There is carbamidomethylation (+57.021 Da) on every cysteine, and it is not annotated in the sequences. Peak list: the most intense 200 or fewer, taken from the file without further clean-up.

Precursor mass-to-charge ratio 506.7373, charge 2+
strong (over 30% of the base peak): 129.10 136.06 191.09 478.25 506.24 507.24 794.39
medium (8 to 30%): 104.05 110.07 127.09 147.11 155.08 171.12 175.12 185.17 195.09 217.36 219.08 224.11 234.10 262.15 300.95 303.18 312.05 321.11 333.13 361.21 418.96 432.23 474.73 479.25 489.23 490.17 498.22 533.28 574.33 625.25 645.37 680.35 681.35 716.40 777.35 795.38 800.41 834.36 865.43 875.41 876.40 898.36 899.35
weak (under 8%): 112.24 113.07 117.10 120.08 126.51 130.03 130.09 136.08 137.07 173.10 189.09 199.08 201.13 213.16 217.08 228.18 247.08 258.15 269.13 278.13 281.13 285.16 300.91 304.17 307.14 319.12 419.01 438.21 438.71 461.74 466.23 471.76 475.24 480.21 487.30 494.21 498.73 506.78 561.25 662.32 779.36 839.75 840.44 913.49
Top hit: M[+15.9949]ANFTEQR [0.99]
Molecular formula: C41H65N13O15S | Calculated monoisotopic mass: 1011.4444 Da | Precursor error: +15.5 ppm | Bond coverage: 7 of 7 | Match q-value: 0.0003 | From protein: UDP-N-acetylenolpyruvoylglucosamine reductase (murB, A0A2X0PYL0) | Location: 207-214 | Protein's organism: Brochothrix thermosphacta | Order not fixed by the main ion series: none
Annotated peaks:
104.05,immonium M
120.08,immonium F
155.08,b2-CH4SO
175.12,y1
191.09,a2
219.08,b2
303.18,y2
333.13,b3
432.23,y3
474.73,precursor-CH4SO++
498.22,precursor-NH3++
533.28,y4
680.35,y5
681.35,y5 isotope
794.39,y6
865.43,y7
Likely interfering peptide: IGSEMGM[+15.9949]DR, charge 2, m/z 506.22; its peaks: b2 171.12, b3 258.15, y4 494.21, y5 625.25, y8 898.36

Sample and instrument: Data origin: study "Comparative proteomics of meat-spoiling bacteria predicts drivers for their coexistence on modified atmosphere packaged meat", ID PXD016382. Sample conditions: material: bacterial cells; medium: meat simulation medium; time: exponential growth phase. enzyme=trypsin. Recorded with HCD fragmentation (instrument: Q Exactive HF-X).